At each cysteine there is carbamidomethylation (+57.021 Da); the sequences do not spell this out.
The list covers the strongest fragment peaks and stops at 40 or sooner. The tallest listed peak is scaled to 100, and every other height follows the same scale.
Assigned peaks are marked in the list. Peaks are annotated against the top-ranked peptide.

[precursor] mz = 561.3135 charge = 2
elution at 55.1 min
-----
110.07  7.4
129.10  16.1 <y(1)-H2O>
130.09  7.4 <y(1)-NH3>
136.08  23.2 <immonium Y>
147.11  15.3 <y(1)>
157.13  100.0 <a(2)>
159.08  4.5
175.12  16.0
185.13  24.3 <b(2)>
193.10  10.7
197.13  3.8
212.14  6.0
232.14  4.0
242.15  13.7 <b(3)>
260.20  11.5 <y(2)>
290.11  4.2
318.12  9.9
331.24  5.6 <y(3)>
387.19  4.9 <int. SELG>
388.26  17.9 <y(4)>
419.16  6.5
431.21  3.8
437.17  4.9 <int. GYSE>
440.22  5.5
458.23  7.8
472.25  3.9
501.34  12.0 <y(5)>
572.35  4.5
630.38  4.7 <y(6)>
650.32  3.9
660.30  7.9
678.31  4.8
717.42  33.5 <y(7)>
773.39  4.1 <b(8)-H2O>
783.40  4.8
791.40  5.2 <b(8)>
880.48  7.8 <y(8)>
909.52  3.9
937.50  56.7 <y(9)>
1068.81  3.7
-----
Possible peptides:
- ALGYSELGAIK (prob. 99%)
Chemical formula: C51H84N12O16
Precursor error: -0.3 ppm
Matched intensity: 74%
Bond coverage: 9 of 10
Neutral mass: 1120.612 Da
Residues whose order the peaks leave open: A1-L2

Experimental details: Biological source: Homo sapiens. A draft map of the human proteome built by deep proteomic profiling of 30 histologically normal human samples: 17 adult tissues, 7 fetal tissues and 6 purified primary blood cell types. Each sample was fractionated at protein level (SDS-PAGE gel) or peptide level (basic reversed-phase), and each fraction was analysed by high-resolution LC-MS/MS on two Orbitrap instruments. Recorded for this sample: clinical group: histologically normal; time: adult; material: frontal cortex; extract: basic reversed-phase peptide fractionation; method: basic reversed-phase fractionation, LTQ Orbitrap Elite; fraction: 09. Fragmentation was carried out by HCD.